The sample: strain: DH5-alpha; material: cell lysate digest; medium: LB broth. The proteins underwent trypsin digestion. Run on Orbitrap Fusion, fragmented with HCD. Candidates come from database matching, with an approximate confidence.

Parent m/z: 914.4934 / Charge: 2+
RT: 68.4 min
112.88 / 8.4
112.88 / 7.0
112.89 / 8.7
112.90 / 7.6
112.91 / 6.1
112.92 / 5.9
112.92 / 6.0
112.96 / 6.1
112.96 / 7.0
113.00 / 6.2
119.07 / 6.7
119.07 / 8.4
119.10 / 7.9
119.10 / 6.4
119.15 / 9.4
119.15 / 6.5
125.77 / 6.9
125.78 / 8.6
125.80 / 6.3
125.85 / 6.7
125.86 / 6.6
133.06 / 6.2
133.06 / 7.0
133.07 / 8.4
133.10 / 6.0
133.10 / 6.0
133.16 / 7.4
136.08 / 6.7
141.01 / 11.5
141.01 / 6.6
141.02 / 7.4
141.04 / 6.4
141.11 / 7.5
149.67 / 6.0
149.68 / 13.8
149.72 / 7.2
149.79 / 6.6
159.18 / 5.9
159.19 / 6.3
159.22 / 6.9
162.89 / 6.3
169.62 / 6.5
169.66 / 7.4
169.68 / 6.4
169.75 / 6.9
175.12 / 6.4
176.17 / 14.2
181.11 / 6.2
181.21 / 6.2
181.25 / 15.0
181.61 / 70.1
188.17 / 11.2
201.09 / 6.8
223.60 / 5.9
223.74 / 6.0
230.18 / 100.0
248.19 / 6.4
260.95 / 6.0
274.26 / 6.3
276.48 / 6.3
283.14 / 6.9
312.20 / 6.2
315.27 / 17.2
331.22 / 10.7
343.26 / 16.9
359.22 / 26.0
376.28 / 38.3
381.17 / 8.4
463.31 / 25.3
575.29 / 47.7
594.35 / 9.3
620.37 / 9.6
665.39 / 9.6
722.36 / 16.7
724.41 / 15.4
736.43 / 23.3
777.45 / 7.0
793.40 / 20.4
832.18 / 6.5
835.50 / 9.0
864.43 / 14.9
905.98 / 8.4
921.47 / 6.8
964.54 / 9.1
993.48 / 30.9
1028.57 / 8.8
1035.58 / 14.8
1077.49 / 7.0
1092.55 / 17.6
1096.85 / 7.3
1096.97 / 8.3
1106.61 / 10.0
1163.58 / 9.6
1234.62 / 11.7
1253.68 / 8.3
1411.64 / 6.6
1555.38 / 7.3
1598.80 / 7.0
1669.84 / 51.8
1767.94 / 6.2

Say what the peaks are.
y1 at 376.28 | y2 at 463.31 | y3 at 594.35 | y4 at 665.39 | y5 at 736.43 | y6 at 835.50 | y7 at 964.54 | y8 at 1035.58 | y9 at 1106.61 | y10 at 1253.68 | b1 at 359.22 | b3 at 575.29 | b4 at 722.36 | b5 at 793.40 | b6 at 864.43 | b7 at 993.48 | b8 at 1092.55 | b9 at 1163.58 | b10 at 1234.62 | a1 at 331.22 | precursor-NH3++ at 905.98

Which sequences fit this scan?
1) [+229.1629]-ETDFAAEVAAMSK[+229.1629]: 99%

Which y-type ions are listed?
y1, y2, y3, y4, y5, y6, y7, y8, y9 and y10.

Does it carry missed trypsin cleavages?
No, none.

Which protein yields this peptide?
Elongation factor Ts (tsf, P0A6P3), residues 269 to 281.